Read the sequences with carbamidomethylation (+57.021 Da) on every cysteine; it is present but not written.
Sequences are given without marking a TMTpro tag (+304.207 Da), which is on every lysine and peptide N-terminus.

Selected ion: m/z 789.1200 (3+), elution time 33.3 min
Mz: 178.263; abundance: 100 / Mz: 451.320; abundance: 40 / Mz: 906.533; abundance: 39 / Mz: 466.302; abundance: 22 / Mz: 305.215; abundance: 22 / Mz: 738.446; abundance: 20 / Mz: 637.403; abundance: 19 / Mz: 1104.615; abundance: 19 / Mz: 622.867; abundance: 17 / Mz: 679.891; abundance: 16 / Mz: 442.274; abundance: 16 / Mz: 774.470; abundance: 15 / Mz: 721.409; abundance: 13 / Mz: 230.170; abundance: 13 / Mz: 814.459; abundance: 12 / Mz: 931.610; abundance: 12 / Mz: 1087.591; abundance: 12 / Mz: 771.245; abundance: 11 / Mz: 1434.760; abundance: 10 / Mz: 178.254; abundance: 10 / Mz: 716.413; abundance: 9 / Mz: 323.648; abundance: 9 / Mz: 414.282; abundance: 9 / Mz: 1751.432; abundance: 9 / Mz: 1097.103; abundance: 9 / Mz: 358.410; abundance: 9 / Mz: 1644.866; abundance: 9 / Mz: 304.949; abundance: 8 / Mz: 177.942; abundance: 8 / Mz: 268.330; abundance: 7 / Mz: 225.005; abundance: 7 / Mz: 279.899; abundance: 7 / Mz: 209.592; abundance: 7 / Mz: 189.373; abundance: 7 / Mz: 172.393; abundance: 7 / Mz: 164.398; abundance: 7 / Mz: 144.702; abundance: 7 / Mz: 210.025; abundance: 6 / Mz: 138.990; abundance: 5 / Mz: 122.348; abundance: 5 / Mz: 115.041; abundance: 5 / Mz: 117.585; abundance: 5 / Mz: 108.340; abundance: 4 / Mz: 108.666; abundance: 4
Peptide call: HGKPTDNTPATWK
Match confidence: 0.99
Mods: only the fixed ones; Chemical formula: C88[13C]21H172N22[15N]6O29; Monoisotopic mass: 2364.3372 Da; Precursor mass error: +0.4 ppm; Intensity explained: 45%; From protein: H/ACA ribonucleoprotein complex subunit DKC1 (Dkc1, Q9ESX5); Protein's organism: Mus musculus; Order not shown by the fragments: G2-K3, P4-D6, P9-A10
Annotation: [(305.215, "cleaved tag"), (414.282, "a1"), (442.274, "b1"), (451.320, "y1"), (466.302, "b3++"), (622.867, "b6++"), (637.403, "y2"), (679.891, "b7++"), (738.446, "y3"), (814.459, "b10++"), (906.533, "y5"), (931.610, "b3"), (1104.615, "y7-NH3"), (1434.760, "y10")]

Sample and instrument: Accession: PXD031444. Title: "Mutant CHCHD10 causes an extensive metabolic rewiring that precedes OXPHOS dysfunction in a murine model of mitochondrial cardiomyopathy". Taxonomy: Mus musculus. Experimental condition: material: heart. Proteins were proteolysed with trypsin. Mass spectrometer Orbitrap Fusion Lumos, fragmentation HCD.